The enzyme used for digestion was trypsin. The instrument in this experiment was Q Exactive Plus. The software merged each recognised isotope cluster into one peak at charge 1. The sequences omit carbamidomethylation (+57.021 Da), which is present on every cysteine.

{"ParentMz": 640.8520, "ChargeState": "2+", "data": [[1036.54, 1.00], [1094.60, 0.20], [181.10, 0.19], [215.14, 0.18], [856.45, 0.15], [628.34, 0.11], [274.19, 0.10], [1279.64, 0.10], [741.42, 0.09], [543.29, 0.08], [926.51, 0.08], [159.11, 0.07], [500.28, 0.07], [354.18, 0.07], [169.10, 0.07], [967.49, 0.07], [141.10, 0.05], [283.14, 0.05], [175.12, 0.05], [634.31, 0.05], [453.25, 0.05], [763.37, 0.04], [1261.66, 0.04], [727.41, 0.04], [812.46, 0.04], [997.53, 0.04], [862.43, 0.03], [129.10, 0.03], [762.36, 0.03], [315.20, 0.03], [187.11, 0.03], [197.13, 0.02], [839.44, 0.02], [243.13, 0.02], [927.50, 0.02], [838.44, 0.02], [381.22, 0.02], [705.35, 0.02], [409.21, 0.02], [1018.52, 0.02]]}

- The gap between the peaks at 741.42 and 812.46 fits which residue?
  Here the gap is 71.04, a match for alanine (A) with its residue mass of 71.04.

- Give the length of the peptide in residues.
  It contains 14 residues.

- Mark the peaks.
  1094.60 = y12+ | 741.42 = y8+ | 543.29 = y6+ | 926.51 = y10+ | 159.11 = a2+ | 354.18 = int. PANA | 169.10 = b2-H2O+ | 283.14 = int. PAN | 812.46 = y9+ | 997.53 = y11+ | 129.10 = y1-H2O+ | 315.20 = y3+ | 187.11 = b2+

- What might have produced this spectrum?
  SVPANAVVGGNPAK (0.99)

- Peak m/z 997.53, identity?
  m/z 997.53 = y11+; the last 11 residues (ANAVVGGNPAK), charge 1+.